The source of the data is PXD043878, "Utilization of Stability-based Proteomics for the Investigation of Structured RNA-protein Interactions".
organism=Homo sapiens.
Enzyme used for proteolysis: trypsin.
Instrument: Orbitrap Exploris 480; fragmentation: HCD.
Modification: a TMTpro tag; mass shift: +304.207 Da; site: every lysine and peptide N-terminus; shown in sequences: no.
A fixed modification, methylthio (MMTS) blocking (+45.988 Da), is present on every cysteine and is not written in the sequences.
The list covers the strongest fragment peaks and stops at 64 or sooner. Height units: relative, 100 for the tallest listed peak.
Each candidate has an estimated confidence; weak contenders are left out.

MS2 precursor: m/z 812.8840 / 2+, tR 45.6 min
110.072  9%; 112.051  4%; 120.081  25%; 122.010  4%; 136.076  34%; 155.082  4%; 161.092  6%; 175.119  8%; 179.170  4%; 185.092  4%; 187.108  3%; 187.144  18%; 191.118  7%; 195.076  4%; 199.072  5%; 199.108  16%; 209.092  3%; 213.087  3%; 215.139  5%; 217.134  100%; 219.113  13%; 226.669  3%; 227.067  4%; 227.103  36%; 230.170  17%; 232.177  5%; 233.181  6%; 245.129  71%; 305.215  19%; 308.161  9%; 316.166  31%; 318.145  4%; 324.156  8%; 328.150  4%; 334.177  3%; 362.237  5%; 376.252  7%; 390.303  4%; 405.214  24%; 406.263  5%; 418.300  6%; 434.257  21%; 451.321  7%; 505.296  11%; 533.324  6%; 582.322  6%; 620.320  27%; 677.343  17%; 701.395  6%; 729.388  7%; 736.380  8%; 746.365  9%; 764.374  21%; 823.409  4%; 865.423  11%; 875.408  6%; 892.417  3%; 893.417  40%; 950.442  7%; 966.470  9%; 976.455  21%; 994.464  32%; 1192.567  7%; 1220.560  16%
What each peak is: y2 +AA = 161.092 | y3 +F = 308.161 | y4 +P = 405.214 | b1 +E = 434.257 | b2 +A = 505.296 | b3 +D = 620.320 | b4 +G = 677.343 | b5 +S = 764.374 | b6 +E = 893.417 | b7 +T = 994.464 | b9 +PE = 1220.560 | b5-18 = 746.365 | b6-18 = 875.408 | b7-18 = 976.455 | a1 = 406.263 | a5 = 736.380 | a6 = 865.423 | a7 = 966.470 | a9 = 1192.567 | internal PFA = 316.166 | internal PEP = 324.156 | internal ETP = 328.150 | Imm-F = 120.081 | whole tag = 305.215
First choice: EADGSETPEPFAA
Confidence in the match: confident
Mods: only the fixed ones | Chemical formula: C64[13C]7H106N14[15N]2O27 | Precursor error: -3.3 ppm | Bond coverage: 10 of 12 | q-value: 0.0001 | Protein's organism: Homo sapiens | Measured neutral mass: 1623.753 Da | Peptide ends: one end was not made by the enzyme | Order not shown by the fragments: P8-E9